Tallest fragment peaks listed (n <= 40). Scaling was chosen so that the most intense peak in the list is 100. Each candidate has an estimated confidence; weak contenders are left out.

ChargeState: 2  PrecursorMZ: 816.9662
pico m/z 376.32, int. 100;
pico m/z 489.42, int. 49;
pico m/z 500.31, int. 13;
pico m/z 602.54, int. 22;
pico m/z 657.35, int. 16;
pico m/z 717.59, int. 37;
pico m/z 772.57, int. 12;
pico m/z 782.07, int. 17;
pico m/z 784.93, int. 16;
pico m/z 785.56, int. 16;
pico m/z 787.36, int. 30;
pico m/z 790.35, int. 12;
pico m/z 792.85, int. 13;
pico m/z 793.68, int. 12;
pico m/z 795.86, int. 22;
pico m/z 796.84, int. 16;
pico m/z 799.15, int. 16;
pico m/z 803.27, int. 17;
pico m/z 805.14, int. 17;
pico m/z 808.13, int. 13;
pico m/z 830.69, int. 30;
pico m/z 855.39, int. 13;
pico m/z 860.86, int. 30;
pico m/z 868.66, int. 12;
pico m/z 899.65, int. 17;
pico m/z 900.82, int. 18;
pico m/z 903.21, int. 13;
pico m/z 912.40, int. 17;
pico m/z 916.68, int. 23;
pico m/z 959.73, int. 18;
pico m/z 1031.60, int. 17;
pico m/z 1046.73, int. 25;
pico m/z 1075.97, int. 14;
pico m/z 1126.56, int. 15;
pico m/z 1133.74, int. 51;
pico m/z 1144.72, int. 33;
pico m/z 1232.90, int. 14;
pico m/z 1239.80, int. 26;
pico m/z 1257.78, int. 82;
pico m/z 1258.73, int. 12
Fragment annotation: [(376.32, "y1"), (489.42, "y2"), (602.54, "y3"), (717.59, "y4"), (830.69, "y5"), (959.73, "y6"), (1046.73, "y7"), (1133.74, "y8"), (1232.90, "y9"), (500.31, "b5"), (916.68, "b9"), (1031.60, "b10"), (1144.72, "b11"), (1257.78, "b12"), (785.56, "b8-H2O"), (1239.80, "b12-H2O"), (808.13, "parent-H2O 2+"), (1258.73, "b12 isotope")]
Top candidate: SELAVSSELDLLK(+229.16) [99%]
PTMs: a TMT 6/10/11-plex tag on K13
Theoretical neutral mass: 1631.9185 Da
Mass error: -0.4 ppm
Share of listed intensity explained: 61%
Bond coverage: 9 of 12
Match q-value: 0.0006
Protein: Galectin-3-binding protein (Lgals3bp, Q07797)
Protein positions: 311-323
Precursor neutral mass: 1631.918 Da

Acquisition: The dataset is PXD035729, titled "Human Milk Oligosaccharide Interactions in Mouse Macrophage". The specimen is from Mus musculus. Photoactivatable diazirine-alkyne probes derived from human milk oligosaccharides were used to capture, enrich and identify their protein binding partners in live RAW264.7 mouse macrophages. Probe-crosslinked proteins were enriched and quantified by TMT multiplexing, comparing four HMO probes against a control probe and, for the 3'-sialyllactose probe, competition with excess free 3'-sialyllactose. Experimental condition: strain: RAW 264.7; material: macrophage cells; extract: streptavidin enrichment of probe-crosslinked proteins. The digestion used trypsin. These are CID spectra. Fragment m/z values are accurate only to about 0.5.